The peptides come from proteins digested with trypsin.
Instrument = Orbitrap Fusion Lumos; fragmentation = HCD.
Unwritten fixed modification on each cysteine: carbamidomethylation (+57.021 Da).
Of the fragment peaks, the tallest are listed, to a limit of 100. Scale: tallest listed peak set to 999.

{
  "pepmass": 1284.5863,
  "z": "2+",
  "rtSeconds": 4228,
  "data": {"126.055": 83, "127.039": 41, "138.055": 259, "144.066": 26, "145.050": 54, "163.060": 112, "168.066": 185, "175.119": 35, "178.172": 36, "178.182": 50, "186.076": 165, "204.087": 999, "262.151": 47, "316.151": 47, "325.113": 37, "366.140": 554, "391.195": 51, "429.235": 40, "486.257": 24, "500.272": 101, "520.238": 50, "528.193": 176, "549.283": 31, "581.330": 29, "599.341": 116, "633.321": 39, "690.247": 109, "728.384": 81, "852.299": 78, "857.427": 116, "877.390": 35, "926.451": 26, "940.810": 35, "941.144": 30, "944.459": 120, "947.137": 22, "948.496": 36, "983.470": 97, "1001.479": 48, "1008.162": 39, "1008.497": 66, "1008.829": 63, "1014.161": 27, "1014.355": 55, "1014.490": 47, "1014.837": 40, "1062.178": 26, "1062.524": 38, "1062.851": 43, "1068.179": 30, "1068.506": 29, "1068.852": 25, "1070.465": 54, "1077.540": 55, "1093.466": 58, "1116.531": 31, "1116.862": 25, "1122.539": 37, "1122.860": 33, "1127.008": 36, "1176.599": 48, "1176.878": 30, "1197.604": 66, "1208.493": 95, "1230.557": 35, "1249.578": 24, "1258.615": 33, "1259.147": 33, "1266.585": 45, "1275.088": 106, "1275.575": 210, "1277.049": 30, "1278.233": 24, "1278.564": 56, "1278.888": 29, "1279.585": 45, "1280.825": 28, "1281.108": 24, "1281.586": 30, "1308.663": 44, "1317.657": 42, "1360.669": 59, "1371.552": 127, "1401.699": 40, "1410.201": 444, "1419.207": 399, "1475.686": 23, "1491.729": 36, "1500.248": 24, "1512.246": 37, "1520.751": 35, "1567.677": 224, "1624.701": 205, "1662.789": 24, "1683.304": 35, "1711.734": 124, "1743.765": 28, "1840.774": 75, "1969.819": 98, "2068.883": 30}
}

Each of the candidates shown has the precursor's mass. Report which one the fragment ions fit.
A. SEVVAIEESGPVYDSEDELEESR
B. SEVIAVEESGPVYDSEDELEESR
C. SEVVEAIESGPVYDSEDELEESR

SEVIAVEESGPVYDSEDELEESR, option B.

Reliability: confident, 99%
Matched peaks: [(175.119, "y1"), (262.151, "y2"), (316.151, "b3"), (391.195, "y3"), (429.235, "b4"), (500.272, "b5"), (520.238, "y4"), (581.330, "b6-H2O"), (599.341, "b6"), (633.321, "y5"), (728.384, "b7"), (857.427, "b8"), (877.390, "y7"), (926.451, "b9-H2O"), (944.459, "b9"), (983.470, "b10-H2O"), (1001.479, "b10"), (1070.465, "y19++"), (1093.466, "y9"), (1127.008, "y20++"), (1197.604, "b12"), (1208.493, "y10"), (1275.575, "p-H2O++"), (1360.669, "b13"), (1371.552, "y11"), (1475.686, "b14"), (1567.677, "y13"), (1624.701, "y14"), (1711.734, "y15"), (1840.774, "y16"), (1969.819, "y17"), (2068.883, "y18")]